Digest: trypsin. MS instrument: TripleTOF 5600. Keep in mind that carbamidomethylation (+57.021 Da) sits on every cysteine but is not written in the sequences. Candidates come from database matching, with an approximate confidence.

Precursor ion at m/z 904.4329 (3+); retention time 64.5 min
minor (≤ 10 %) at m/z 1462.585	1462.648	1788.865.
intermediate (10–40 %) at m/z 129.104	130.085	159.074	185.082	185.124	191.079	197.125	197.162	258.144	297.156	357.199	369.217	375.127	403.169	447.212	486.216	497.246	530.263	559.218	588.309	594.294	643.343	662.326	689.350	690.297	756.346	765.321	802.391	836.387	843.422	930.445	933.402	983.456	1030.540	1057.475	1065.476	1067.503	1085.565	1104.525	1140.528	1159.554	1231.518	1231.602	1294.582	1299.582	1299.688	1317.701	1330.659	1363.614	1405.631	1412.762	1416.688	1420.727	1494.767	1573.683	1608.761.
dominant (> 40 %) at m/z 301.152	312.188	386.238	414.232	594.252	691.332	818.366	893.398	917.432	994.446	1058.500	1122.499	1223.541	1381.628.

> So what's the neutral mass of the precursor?
Using (m/z − 1.00728) × 3, the mass is 2710.277 Da.

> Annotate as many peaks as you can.
y4+ (447.212); y5+ (594.252); y7+ (836.387); y8+ (893.398); y9+ (994.446); y10+ (1065.476); y11+ (1122.499); y12+ (1223.541); y13+ (1294.582); y14+ (1381.628); y16+ (1608.761); y21++ (1057.475); b4+ (301.152); b5+ (414.232); b13+ (1231.602); b14+ (1330.659); y1-NH3+ (130.085); y2-H2O+ (258.144); y6-NH3+ (690.297); y7-H2O+ (818.366); y9-CH4SO+ (930.445); y11-CH4SO+ (1058.500); y12-CH4SO+ (1159.554); y14-H2O+ (1363.614); y15-CH4SO+ (1416.688); y15-H2O+ (1462.648); y20-NH3++ (983.456); y23-H2O++ (1140.528); a5+ (386.238); internal-SA (159.074)

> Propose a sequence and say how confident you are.
SGVGLPSMSSSIQVSATGATGEIM[+15.9949]GNEK
P(correct): 99%

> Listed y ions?
y4, y5, y7, y8, y9, y10, y11, y12, y13, y14, y16 and y21.

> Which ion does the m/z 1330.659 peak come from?
m/z 1330.659, ion b14+, the first 14 residues (SGVGLPSMSSSIQV), charge 1+.

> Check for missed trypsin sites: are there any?
No.